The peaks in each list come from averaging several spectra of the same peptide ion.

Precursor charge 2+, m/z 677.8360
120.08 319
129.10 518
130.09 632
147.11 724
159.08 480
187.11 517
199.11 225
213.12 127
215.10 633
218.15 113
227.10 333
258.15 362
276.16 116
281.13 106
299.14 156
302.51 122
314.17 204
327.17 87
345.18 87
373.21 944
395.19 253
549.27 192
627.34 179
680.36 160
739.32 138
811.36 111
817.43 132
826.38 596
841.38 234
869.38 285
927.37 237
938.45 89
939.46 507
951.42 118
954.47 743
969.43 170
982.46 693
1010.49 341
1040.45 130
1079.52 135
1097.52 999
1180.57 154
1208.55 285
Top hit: TGVSALGC[Carbamidomethyl]TLPEK plus a sodium ion in place of a proton (+21.982 Da), site not determined
ID confidence: fairly high
Lower-ranked matches: TGVSAIGC[Carbamidomethyl]TLPEK plus a sodium ion in place of a proton (+21.982 Da), site not determined [very low]
Peak assignments (top candidate): 129.10: y1-H2O, 130.09: y1-NH3, 147.11: y1, 159.08: b2, 187.11: VS internal, 258.15: b3, 327.17: b4-H2O, 345.18: b4, 395.19: y3, 549.27: y10 2+, 826.38: y7, 939.46: y8, 1010.49: y9, 1079.52: y10-H2O, 1097.52: y10, 1180.57: a12, 1208.55: b12

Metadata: The sample analysed here came from Escherichia coli. Fragmented by HCD.